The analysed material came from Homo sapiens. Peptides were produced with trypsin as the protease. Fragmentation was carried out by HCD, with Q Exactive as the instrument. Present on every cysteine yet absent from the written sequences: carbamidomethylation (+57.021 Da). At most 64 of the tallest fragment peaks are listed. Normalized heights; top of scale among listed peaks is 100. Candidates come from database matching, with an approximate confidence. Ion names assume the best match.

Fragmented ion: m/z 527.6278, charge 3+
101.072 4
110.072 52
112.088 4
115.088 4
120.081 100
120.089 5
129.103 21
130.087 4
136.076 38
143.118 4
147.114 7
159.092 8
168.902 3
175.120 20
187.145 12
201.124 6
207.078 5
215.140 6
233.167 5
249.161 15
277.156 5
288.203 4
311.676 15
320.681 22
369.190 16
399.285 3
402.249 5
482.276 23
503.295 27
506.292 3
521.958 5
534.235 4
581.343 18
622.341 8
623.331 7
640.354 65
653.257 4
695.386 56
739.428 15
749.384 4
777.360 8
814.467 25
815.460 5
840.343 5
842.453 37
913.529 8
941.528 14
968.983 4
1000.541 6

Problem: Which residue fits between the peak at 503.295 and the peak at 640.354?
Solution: The gap is 137.059, which matches histidine (H), residue mass 137.059.

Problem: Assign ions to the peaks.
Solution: 175.120: y1 +R | 288.203: y2 +L | 402.249: y3 +N | 503.295: y4 +T | 640.354: y5 +H | 320.681: y5 2+ | 739.428: y6 +V | 1000.541: y8 +NF | 369.190: b3 +RPD | 482.276: b4 +I | 581.343: b5 +V | 695.386: b6 +N | 842.453: b7 +F | 941.528: b8 +V | 622.341: y5-H2O | 623.331: y5-NH3 | 311.676: y5-H2O 2+ | 913.529: a8 | 521.958: precursor-NH3 3+ | 110.072: immonium H | 112.088: immonium R-NH3 | 120.081: immonium F

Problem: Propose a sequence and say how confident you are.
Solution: RPDIVNFVHTNLR
Confidence: 99%

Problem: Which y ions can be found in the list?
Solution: y1, y2, y3, y4, y5, y6 and y8.